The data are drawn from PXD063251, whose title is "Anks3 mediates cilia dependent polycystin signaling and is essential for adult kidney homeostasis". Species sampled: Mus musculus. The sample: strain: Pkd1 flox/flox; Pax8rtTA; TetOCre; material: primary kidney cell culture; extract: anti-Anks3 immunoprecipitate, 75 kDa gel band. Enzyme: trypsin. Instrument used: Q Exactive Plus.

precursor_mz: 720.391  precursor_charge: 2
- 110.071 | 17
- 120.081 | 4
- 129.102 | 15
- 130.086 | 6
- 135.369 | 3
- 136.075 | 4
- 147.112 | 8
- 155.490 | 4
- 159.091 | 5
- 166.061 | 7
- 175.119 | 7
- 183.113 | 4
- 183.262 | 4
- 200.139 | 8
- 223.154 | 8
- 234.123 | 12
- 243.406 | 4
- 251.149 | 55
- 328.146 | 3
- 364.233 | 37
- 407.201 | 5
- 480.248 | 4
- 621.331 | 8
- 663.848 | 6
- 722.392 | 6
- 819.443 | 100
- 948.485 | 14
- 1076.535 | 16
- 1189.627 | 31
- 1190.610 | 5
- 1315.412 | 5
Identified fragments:
- 175.119: y1
- 722.392: y7
- 819.443: y8
- 948.485: y9
- 1076.535: y10
- 1189.627: y11
- 663.848: y12++
- 251.149: b2
- 364.233: b3
- 621.331: b5
- 223.154: a2
- 110.071: Imm-H
First choice: LHLQEPPPPQAGR (confidence 99%)
Modified residues: none
Molecular formula: C64H102N20O18
Calculated mass: 1438.7681 Da
Intensity explained: 73%
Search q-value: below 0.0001
Organism: Mus musculus
Residues the ladder does not order: P7-G12